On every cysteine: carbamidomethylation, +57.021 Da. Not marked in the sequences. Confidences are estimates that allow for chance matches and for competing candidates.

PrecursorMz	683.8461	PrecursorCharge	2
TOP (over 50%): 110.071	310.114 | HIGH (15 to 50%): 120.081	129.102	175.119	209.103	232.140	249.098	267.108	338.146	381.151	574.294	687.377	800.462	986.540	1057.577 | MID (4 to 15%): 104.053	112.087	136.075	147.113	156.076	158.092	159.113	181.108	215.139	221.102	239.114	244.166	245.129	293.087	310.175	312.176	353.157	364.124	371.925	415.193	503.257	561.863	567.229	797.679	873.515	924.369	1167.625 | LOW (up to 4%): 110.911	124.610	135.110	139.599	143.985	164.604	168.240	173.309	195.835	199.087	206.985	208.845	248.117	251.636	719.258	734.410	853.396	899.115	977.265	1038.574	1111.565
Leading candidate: (carb)-EHAWILAAAEGR
Confidence: 99%
Mods: carbamylation on the N-terminus; Molecular formula: C60H91N19O18; Calculated mass: 1365.6789 Da; Precursor error: -1.0 ppm; Explained intensity: 61%; Backbone bonds with an ion: 8 of 11; Organism: Homo sapiens
Peak labels:
Imm-H: 110.071
Imm-R-NH3: 112.087
y(1)-NH3: 158.092
y(1): 175.119
int HA-CO: 181.108
int HA: 209.103
y(2): 232.140
b(2): 310.114
a(3): 353.157
b(3): 381.151
y(4)-NH3: 415.193
y(5): 503.257
b(4): 567.229
y(6): 574.294
y(7): 687.377
y(8): 800.462
y(9): 986.540
y(10): 1057.577

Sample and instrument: Sample origin: Homo sapiens. The sample: clinical group: histologically normal; time: adult; material: monocytes; extract: basic reversed-phase peptide fractionation; method: basic reversed-phase fractionation, LTQ Orbitrap Velos; fraction: 11. The protease used was trypsin. The experiment used HCD for fragmentation.